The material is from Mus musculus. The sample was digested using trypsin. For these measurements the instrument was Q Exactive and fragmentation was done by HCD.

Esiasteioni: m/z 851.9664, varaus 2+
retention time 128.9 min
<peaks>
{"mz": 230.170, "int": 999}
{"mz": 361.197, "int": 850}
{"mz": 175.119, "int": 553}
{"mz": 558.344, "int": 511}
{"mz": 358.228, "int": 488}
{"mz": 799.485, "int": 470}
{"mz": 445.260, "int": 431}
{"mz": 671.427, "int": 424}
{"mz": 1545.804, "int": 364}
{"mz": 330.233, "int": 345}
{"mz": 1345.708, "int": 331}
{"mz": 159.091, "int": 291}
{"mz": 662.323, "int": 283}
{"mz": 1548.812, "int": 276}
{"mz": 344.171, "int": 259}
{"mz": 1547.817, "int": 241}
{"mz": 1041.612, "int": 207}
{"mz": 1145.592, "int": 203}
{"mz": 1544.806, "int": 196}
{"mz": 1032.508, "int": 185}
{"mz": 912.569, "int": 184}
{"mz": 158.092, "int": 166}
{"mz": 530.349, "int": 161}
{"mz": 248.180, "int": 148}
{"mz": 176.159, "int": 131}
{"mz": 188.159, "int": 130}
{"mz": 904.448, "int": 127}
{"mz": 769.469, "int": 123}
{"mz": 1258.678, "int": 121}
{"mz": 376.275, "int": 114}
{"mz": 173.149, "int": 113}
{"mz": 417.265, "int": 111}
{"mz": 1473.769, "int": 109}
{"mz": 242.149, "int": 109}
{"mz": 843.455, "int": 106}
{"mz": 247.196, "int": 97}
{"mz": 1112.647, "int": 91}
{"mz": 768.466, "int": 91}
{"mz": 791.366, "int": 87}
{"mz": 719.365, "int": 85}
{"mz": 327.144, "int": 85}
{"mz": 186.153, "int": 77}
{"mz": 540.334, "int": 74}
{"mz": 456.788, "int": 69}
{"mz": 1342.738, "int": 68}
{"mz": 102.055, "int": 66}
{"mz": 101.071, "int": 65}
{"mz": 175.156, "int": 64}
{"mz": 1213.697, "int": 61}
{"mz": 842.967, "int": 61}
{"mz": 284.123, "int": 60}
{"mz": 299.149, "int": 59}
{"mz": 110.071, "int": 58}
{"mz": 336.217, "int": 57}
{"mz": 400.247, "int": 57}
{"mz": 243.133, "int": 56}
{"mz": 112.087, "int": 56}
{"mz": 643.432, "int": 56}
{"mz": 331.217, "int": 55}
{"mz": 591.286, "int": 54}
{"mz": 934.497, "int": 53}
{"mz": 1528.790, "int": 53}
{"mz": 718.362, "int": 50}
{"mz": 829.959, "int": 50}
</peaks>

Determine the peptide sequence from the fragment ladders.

The precursor has m/z 851.9664 and charge 2+, which gives a neutral mass of 1701.918 Da.

For the y series, read from the C-terminus and start from water plus a proton (19.018):
y1 175.119: +156.101 = R
y2 361.197: +186.078 = W
y4 591.286: +230.089 = a gap consistent with E + T, or M + V
y5 662.323: +71.037 = A
y6 791.366: +129.043 = E
y7 904.448: +113.082 = L/I
y8 1032.508: +128.060 = Q
y9 1145.592: +113.084 = L/I
y10 1258.678: +113.086 = L/I
y11 1345.708: +87.030 = S
From the final y ion to the full peptide (MH+): 357.22 = Q with the terminal +229.16

b series, N-terminal residue first, counted from a proton (1.007):
b1 358.228: +357.221 = Q with the terminal +229.16
b2 445.260: +87.032 = S
b3 558.344: +113.084 = L/I
b4 671.427: +113.083 = L/I
b5 799.485: +128.058 = Q
b6 912.569: +113.084 = L/I
b7 1041.612: +129.043 = E
b8 1112.647: +71.035 = A
b9 1213.697: +101.050 = T
b10 1342.738: +129.041 = E
Remaining mass between the last b ion and MH+ - H2O: 342.18 = a gap consistent with R + W

The assignment is [+229.1629]-QSLIQLEATEWR, and calculation gives its mass as 1701.925 Da. The mass differences alone cannot distinguish L from I.

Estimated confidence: 99%
Identified fragments: 175.119 = y1 | 361.197 = y2 | 591.286 = y4 | 662.323 = y5 | 791.366 = y6 | 904.448 = y7 | 1032.508 = y8 | 1145.592 = y9 | 1258.678 = y10 | 1345.708 = y11 | 358.228 = b1 | 445.260 = b2 | 558.344 = b3 | 671.427 = b4 | 799.485 = b5 | 912.569 = b6 | 1041.612 = b7 | 1112.647 = b8 | 1213.697 = b9 | 1342.738 = b10 | 158.092 = y1-NH3 | 344.171 = y2-NH3 | 540.334 = b3-H2O | 330.233 = a1 | 417.265 = a2 | 530.349 = a3 | 643.432 = a4 | 842.967 = prec-H2O++ | 843.455 = prec-NH3++ | 242.149 = internal IQ | 243.133 = internal LE | 101.071 = Imm-Q | 102.055 = Imm-E | 112.087 = Imm-R-NH3 | 159.091 = Imm-W | 230.170 = tag ion